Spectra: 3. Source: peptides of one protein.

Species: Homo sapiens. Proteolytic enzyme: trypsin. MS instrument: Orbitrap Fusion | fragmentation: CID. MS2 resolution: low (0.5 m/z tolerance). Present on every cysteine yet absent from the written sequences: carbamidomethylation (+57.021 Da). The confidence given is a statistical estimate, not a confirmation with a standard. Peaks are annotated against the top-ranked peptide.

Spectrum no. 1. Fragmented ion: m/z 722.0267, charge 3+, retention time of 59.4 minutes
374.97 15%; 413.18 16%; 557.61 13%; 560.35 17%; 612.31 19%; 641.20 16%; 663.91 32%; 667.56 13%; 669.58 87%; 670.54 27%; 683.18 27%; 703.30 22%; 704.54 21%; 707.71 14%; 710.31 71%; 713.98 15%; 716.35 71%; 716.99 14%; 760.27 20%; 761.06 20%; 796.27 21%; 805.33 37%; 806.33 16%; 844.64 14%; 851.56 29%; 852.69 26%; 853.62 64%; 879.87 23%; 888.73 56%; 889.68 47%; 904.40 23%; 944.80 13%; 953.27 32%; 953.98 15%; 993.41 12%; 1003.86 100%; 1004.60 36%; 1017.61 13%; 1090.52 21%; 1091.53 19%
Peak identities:
374.97	y6^2+
805.33	y7 +G
904.40	y8 +V
1017.61	y9 +L
667.56	y12^2+ +KST
760.27	y13^2+ +W
796.27	y14^2+ +A
888.73	y16^2+ +AN
953.27	y17^2+ +E
1003.86	y18^2+ +T
669.58	y18^3+
703.30	y19^3+ +T
716.35	p-H2O^3+
806.33	y7 isotope
Suggested sequence: GTTEANAWKSTLVGHDTFTK
Probability correct: 0.99
Other candidates: none found

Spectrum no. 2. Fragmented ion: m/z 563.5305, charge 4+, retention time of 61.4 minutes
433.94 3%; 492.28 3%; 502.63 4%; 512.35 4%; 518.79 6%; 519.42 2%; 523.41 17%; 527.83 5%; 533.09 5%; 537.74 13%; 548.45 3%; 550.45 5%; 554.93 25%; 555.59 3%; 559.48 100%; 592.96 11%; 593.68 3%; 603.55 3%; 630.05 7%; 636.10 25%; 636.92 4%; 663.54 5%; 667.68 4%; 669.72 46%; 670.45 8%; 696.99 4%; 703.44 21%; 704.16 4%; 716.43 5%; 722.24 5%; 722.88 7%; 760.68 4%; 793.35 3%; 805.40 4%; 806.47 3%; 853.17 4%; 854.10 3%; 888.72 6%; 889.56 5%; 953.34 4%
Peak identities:
805.40	y7
603.55	y11^2+
853.17	y15^2+
592.96	y16^3+ +A
636.10	y17^3+ +E
669.72	y18^3+ +T
703.44	y19^3+ +T
806.47	y7 isotope
Suggested sequence: SGTTEANAWKSTLVGHDTFTK
Probability correct: 0.99
Other candidates: none found

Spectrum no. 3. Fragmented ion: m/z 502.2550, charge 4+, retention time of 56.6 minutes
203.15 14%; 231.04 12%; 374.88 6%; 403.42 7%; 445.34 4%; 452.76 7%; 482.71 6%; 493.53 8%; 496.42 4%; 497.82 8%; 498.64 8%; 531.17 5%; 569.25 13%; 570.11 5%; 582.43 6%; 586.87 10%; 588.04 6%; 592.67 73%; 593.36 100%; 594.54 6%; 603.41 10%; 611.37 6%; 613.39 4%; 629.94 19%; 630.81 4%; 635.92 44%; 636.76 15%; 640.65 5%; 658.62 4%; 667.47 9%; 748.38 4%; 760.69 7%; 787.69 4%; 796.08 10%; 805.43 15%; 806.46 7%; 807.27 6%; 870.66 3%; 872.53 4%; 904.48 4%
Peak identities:
496.42	y4
611.37	y5 +D
748.38	y6 +H
374.88	y6^2+
805.43	y7 +G
403.42	y7^2+
904.48	y8 +V
452.76	y8^2+
603.41	y11^2+ +STL
667.47	y12^2+ +K
760.69	y13^2+ +W
796.08	y14^2+ +A
569.25	y15^3+ +N
635.92	y17^3+ +EA
231.04	b2 +TE
629.94	b12^2+
203.15	a2
592.67	y16^3+ or b11-H2O^2+
497.82	p-H2O^4+
Suggested sequence: TEANAWKSTLVGHDTFTK
Probability correct: 0.99
Other candidates: none found

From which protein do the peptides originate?
Streptavidin (P22629, Streptomyces avidinii).

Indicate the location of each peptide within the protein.
SGTTEANAWKSTLVGHDTFTK (136-156), GTTEANAWKSTLVGHDTFTK (137-156), TEANAWKSTLVGHDTFTK (139-156).

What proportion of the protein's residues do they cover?
21 of 183 residues (11%).